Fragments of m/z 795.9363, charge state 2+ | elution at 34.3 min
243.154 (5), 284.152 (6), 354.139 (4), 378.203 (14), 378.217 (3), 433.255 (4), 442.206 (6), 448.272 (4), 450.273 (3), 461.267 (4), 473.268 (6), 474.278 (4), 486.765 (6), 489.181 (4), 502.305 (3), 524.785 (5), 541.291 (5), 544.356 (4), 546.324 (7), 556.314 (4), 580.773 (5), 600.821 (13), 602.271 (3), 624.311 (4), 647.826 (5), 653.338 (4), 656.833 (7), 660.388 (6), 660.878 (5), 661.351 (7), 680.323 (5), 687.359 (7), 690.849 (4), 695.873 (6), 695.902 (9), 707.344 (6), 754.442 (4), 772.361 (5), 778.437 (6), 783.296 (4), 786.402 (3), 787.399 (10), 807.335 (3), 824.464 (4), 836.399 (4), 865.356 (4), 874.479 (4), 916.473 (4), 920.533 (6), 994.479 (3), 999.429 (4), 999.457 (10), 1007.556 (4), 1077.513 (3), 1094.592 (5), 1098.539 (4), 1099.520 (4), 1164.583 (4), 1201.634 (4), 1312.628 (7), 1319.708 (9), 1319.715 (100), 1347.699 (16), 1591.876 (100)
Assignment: SLAPQSSPIRYFPK, 90%
Modifications: none | Elemental formula: C74H115N19O20 | Calculated mass: 1589.8566 Da | Intensity explained: 12% | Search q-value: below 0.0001 | Observed mass: 1589.858 Da
Fragment annotation:
b11 2+	600.821
y12-NH3 2+	687.359
y12 2+	695.873
y7	920.533
y8	1007.556
y9	1094.592
y11	1319.708
b12	1347.699

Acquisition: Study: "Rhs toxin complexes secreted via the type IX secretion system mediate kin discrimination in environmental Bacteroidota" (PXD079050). The analysed material came from Chryseobacterium nematophagum. Sample details: material: culture supernatant (secreted proteins); genotype: wild type; time: overnight culture; extract: TCA precipitation. The proteins underwent trypsin digestion. Data were collected on timsTOF HT.